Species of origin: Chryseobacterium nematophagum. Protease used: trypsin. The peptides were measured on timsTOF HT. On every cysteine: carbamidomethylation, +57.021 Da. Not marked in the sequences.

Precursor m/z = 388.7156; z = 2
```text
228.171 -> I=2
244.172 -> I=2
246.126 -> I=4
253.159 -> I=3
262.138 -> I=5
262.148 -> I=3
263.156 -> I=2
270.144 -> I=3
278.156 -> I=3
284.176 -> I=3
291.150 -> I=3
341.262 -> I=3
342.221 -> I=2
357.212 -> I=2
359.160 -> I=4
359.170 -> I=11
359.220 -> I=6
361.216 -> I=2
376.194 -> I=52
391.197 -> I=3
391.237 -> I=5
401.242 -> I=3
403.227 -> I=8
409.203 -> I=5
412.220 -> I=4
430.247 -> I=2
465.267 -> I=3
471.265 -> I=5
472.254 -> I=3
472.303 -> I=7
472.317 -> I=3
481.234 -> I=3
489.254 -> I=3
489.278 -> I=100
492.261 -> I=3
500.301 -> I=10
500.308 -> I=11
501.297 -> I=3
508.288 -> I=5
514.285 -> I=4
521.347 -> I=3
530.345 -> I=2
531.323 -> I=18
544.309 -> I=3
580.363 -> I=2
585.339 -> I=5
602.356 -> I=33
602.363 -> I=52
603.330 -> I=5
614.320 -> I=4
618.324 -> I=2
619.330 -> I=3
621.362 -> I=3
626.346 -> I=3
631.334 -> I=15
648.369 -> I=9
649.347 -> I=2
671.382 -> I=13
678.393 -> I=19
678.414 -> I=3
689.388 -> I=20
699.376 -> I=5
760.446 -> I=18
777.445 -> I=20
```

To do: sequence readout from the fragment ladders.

The precursor ion (m/z 388.7156, charge 2+) has a neutral mass of 775.417 Da.

Here is the y series, read from the C-terminus and starting from water plus a proton (19.018):
y2 262.148: +243.130 = a gap that may be D + K, or R + S (this step gives no order)
y3 376.194: +114.046 = N
y4 489.278: +113.084 = L/I
y5 602.363: +113.085 = L/I
y6 689.388: +87.025 = S
End of the y ladder to MH+: 87.04 = S

The steps fix SSLLN{243.130}, where a mass stands for residues that they leave open. Mass does not tell L from I, so L stands for either.

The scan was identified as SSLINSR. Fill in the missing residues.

- SR: calculated 243.133, observed 243.130
Whole peptide: calculated 775.419 Da, measured 775.417.

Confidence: 99%
Peak labels:
262.148 y2+
270.144 b3-H2O+
359.170 y3-NH3+
376.194 y3+
401.242 b4+
471.265 y4-H2O+
472.254 y4-NH3+
489.278 y4+
585.339 y5-NH3+
602.363 y5+
671.382 y6-H2O+
689.388 y6+